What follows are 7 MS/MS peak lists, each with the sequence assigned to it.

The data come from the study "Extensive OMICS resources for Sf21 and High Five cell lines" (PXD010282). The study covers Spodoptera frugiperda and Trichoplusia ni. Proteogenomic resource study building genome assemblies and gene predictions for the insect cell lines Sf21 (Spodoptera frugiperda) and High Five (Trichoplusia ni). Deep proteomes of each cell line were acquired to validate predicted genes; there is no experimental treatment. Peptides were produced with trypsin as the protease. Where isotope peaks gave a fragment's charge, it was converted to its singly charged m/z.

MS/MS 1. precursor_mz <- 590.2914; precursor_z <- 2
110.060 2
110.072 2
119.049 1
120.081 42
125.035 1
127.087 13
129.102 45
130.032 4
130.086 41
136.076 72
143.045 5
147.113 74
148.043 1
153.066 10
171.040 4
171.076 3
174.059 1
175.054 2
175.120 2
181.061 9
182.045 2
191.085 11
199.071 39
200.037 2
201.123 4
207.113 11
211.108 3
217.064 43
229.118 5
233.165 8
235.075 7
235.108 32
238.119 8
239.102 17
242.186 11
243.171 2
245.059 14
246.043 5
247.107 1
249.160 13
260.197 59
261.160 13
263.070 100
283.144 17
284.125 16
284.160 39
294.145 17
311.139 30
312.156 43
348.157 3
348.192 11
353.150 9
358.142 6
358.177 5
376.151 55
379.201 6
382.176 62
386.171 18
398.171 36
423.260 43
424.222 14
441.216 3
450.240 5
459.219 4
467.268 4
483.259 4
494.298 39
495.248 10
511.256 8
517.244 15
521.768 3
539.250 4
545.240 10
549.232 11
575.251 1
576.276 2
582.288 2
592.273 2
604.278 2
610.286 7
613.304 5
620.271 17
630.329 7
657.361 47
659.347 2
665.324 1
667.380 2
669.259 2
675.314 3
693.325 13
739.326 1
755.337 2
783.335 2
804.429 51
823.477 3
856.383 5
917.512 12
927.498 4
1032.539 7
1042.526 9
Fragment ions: y1 +K = 147.113, y2 +L = 260.197, y3 +Y = 423.260, y4 +A = 494.298, y5 +Y = 657.361, y6 +F = 804.429, y7 +L = 917.512, y8 +D = 1032.539, b2 +M[Oxidation]D = 263.070, b3 +L = 376.151, y1-H2O = 129.102, y1-NH3 = 130.086, y2-H2O = 242.186, y2-NH3 = 243.171, b2-CH4SO = 199.071, b2-H2O = 245.059, b3-CH4SO = 312.156, b3-H2O = 358.142, b6-CH4SO = 693.325, b7-CH4SO = 856.383, a2 = 235.075, a3 = 348.157, int(DL-CO) = 201.123, int(YA-CO) = 207.113, int(DL) = 229.118, int(LF-CO) = 233.165, int(YA) = 235.108, int(LF) = 261.160, int(FY-CO) = 283.144, int(FY) = 311.139, int(AYL) = 348.192, int(FYA) = 382.176, int(YAY) = 398.171, int(LFY) = 424.222, int(YAYL) = 511.256, int(DLFY) = 539.250, int(FYAY) = 545.240, immonium F = 120.081, immonium Y = 136.076
Peptide matches:
1. M[Oxidation]DLFYAYLK | confident
Elemental formula: C57H82N10O15S | Order not shown by the fragments: none

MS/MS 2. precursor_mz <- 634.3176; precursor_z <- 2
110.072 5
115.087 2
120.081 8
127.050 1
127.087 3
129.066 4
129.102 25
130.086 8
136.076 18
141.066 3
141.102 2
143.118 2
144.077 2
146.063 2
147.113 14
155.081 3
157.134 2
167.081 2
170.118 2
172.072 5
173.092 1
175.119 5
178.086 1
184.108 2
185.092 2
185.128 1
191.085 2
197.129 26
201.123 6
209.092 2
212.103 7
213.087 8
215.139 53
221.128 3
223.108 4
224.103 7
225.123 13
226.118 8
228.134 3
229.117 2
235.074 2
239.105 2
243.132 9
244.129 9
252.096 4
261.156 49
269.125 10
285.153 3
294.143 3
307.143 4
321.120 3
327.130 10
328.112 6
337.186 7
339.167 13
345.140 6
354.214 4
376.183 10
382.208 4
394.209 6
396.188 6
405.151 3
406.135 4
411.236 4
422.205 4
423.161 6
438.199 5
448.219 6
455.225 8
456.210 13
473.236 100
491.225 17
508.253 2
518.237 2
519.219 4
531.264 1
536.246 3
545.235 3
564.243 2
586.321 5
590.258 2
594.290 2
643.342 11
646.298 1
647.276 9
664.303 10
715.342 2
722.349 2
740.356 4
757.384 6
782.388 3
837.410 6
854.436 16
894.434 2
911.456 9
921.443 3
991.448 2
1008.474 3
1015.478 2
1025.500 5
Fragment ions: y1 +K = 147.113, y2 +N = 261.156, y3 +D = 376.183, y4 +P = 473.236, y5 +L = 586.321, y6 +G = 643.342, y7 +N = 757.384, y8 +P = 854.436, y9 +G = 911.456, y10 +N = 1025.500, b2 +EL = 243.132, y1-H2O = 129.102, y1-NH3 = 130.086, y2-NH3 = 244.129, y4-H2O = 455.225, y4-NH3 = 456.210, y7-NH3 = 740.356, y8-NH3 = 837.410, y9-NH3 = 894.434, y10-NH3 = 1008.474, b2-H2O = 225.123, b3-H2O = 339.167, b4-H2O = 396.188, b7-H2O = 664.303, a2 = 215.139, int(GP-CO) = 127.087, int(NG-CO) = 144.077, int(GP) = 155.081, int(NG) = 172.072, int(PN-CO) = 184.108, int(PD-CO) = 185.092, int(PN) = 212.103, int(PD) = 213.087, int(LN) = 228.134, int(NGP) = 269.125, int(PDN) = 327.130, int(LNGP) = 382.208, int(PNGLPD) = 594.290
Peptide matches:
1. ELNGPNGLPDNK | confident
Elemental formula: C53H86N16O20 | Order not shown by the fragments: E1-L2

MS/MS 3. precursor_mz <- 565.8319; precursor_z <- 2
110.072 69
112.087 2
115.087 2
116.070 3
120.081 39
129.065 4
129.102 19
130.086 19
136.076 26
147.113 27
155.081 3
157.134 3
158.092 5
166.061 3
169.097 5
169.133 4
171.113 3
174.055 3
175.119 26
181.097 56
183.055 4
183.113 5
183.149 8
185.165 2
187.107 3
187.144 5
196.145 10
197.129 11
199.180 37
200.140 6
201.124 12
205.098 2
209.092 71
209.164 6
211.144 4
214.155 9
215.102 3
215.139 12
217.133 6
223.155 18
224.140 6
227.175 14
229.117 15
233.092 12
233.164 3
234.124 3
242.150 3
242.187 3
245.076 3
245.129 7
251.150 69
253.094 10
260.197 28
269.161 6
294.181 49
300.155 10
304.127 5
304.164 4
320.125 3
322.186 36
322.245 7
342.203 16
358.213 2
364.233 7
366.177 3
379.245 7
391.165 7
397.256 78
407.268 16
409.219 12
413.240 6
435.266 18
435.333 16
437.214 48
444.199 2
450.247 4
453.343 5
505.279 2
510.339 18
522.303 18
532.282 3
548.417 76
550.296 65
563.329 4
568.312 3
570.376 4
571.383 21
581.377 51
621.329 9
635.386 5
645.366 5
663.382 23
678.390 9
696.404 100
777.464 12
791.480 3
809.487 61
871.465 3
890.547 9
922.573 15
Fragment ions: y1 +K = 147.113, y2 +L = 260.197, y3 +H = 397.256, y4 +I = 510.339, y5 +A = 581.377, y6 +D = 696.404, y7 +L = 809.487, y8 +I = 922.573, b2 +[Gln->pyro-Glu]-QP = 209.092, b6 = 621.329, b8 +IH = 871.465, y1-H2O = 129.102, y1-NH3 = 130.086, y2-H2O = 242.187, y3-H2O = 379.245, y6-H2O = 678.390, y7-H2O = 791.480, b3-H2O = 304.164, b5-H2O = 532.282, a2 = 181.097, a3 = 294.181, int(PI-CO) = 183.149, int(IL-CO) = 199.180, int(LD-CO) = 201.124, int(PI) = 211.144, int(IH-CO) = 223.155, int(IL) = 227.175, int(LD) = 229.117, int(IH) = 251.150, int(LDA) = 300.155, int(AIH) = 322.186, int(ILD) = 342.203, int(IHL) = 364.233, int(ILDA) = 413.240, int(DAIH) = 437.214, immonium H = 110.072
Peptide matches:
1. [Gln->pyro-Glu]-QPILDAIHLK | confident
Elemental formula: C53H87N13O14 | Order not shown by the fragments: Q1-P2

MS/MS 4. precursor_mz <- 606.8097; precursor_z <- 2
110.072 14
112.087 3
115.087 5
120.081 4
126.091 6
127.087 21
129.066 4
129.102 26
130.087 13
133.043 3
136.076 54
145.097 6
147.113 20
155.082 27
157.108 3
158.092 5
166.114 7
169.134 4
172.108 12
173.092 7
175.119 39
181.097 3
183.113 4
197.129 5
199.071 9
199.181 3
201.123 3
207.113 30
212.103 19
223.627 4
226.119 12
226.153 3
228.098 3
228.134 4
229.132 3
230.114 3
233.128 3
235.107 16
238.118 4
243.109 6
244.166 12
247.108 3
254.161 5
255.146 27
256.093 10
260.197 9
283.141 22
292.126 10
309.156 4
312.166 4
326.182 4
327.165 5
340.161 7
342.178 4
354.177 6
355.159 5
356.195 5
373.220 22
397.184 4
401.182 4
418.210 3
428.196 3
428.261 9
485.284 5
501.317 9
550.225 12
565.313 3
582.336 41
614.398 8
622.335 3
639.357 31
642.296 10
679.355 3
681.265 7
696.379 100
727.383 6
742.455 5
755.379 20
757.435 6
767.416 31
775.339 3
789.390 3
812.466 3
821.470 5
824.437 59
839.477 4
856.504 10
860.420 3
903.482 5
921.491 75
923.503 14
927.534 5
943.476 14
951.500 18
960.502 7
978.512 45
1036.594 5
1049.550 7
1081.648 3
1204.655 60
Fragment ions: y1 +R = 175.119, y4 +PGV = 428.261, y5 +G = 485.284, y6 +P = 582.336, y7 +G = 639.357, y8 +G = 696.379, y9 +A = 767.416, y10 +G = 824.437, y11 +P = 921.491, y12 +G = 978.512, y13 +A = 1049.550, b2 +YA = 235.107, b3 +G = 292.126, y1-H2O = 157.108, y1-NH3 = 158.092, y6-NH3 = 565.313, y7-NH3 = 622.335, y8-NH3 = 679.355, b5-H2O = 428.196, a2 = 207.113, int(GP-CO) = 127.087, int(AG) = 129.066, int(GP) = 155.082, int(GPG) = 212.103, int(AGP) = 226.119, int(GAGG) = 243.109, int(AGPG) = 283.141, int(GPGP) = 309.156, int(PGAGG) = 340.161, immonium R-NH3 = 112.087, immonium Y = 136.076
Peptide matches:
1. YAGPGAGGPGPGVR | confident
Elemental formula: C53H81N17O16 | Order not shown by the fragments: P11-V13

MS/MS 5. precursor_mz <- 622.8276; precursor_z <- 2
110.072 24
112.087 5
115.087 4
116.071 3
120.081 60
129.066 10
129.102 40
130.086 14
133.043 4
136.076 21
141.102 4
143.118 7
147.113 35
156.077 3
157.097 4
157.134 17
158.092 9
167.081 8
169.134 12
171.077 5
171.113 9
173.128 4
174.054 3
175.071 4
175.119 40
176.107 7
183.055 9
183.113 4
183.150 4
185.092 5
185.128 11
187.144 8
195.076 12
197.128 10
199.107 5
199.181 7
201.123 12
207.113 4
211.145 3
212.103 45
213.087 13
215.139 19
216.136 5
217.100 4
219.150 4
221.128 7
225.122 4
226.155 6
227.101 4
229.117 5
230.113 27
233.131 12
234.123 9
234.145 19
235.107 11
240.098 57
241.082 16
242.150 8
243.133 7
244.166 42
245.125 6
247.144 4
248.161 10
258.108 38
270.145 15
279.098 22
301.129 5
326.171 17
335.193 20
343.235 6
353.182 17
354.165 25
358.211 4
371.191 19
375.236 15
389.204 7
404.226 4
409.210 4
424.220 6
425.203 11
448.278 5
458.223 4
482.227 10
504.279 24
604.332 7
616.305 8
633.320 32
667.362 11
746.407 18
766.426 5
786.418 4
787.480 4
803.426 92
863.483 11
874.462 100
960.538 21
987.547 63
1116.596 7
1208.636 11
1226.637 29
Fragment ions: y1 +R = 175.119, y3 +LS = 375.236, y4 +E = 504.279, y5 +E = 633.320, y6 +L = 746.407, y7 +G = 803.426, y8 +A = 874.462, y9 +I = 987.547, y10 +E = 1116.596, b2 +QE = 258.108, b3 +I = 371.191, y1-NH3 = 158.092, y2-NH3 = 245.125, y3-NH3 = 358.211, b2-H2O = 240.098, b2-NH3 = 241.082, b3-H2O = 353.182, b3-NH3 = 354.165, b4-H2O = 424.220, b4-NH3 = 425.203, b5-NH3 = 482.227, a2 = 230.113, int(AG) = 129.066, int(GL-CO) = 143.118, int(IA-CO) = 157.134, int(GL) = 171.113, int(LS-CO) = 173.128, int(LS-H2O) = 183.113, int(IA) = 185.128, int(LS) = 201.123, int(EI-CO) = 215.139, int(EI-H2O) = 225.122, int(IAG) = 242.150, int(EI) = 243.133, immonium R-NH3 = 112.087
Peptide matches:
1. QEIAGLEELSR | confident
Elemental formula: C52H89N15O20 | Order not shown by the fragments: L9-S10

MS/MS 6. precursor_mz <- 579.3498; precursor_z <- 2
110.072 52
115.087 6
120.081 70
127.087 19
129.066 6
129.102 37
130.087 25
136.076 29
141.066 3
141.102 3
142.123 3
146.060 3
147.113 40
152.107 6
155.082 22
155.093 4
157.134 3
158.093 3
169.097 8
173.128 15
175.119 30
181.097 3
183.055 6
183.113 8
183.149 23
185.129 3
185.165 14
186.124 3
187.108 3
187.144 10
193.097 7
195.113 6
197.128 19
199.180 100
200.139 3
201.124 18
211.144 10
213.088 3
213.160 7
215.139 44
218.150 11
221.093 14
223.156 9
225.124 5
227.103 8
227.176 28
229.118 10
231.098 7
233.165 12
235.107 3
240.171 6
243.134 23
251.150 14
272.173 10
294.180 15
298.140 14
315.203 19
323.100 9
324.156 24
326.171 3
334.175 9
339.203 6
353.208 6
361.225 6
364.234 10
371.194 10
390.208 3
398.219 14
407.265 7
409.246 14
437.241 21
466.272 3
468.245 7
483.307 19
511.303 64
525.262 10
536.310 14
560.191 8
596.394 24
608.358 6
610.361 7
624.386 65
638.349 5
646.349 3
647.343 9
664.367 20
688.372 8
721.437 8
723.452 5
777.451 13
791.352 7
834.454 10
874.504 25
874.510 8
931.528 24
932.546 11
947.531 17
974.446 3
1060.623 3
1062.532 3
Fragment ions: y1 +K = 147.113, y2 +F = 294.180, y3 +I = 407.265, y4 +E = 536.310, y5 +Q = 664.367, y6 +I = 777.451, y7 +P = 874.504, y8 +G = 931.528, b2 +LL = 227.176, y1-H2O = 129.102, y1-NH3 = 130.087, y5-NH3 = 647.343, a2 = 199.180, int(PIQ) = 339.203, int(IQE) = 371.194, int(PIQE) = 468.245, immonium F = 120.081
Peptide matches:
1. LLGPIQEIFK | confident
Elemental formula: C56H92N12O14 | Species: Spodoptera frugiperda | Order not shown by the fragments: none

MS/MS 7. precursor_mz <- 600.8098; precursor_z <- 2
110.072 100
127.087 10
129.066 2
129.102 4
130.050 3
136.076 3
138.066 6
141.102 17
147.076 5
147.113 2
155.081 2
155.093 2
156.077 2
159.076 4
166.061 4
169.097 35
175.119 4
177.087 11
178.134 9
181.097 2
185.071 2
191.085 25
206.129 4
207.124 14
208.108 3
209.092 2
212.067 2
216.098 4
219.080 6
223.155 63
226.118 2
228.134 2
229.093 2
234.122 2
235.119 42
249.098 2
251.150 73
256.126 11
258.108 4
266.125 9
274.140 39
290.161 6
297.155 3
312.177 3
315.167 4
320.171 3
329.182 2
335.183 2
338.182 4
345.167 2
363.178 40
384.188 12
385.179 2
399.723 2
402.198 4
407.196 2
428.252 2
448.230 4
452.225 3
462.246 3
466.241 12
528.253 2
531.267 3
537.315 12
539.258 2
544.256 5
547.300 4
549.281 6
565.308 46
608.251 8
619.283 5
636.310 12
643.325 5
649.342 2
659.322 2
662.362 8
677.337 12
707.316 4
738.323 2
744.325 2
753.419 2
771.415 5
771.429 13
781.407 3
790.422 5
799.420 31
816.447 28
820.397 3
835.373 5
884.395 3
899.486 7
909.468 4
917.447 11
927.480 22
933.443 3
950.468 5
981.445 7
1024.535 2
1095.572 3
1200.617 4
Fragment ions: y2 +AS = 177.087, y3 +P = 274.140, y4 +Q = 402.198, y5 +H = 539.258, y6 +P = 636.310, y9 +SQV = 950.468, b2 +HL = 251.150, b3 +S = 338.182, b4 +Q = 466.241, b5 +V = 565.308, b6 +P = 662.362, b7 +H = 799.420, b8 +Q = 927.480, b9 +P = 1024.535, b10 +A = 1095.572, y2-H2O = 159.076, y3-H2O = 256.126, y4-H2O = 384.188, y6-NH3 = 619.283, y9-NH3 = 933.443, b3-H2O = 320.171, b4-H2O = 448.230, b5-H2O = 547.300, b7-H2O = 781.407, b8-H2O = 909.468, a2 = 223.155, a5 = 537.315, a7 = 771.429, a8 = 899.486, prec = 1200.617, int(PA-CO) = 141.102, int(PA) = 169.097, int(PH-CO) = 207.124, int(SQ) = 216.098, int(QP) = 226.118, int(QV) = 228.134, int(PH) = 235.119, int(HQ) = 266.125, int(QPA) = 297.155, int(SQV) = 315.167, int(LSQ) = 329.182, int(PHQ) = 363.178, int(LSQV) = 428.252, int(QVPH) = 462.246, int(PHQPA) = 531.267, immonium H = 110.072
Peptide matches:
1. HLSQVPHQPAS | confident
Elemental formula: C52H81N17O16 | Species: Spodoptera frugiperda | Order not shown by the fragments: H1-L2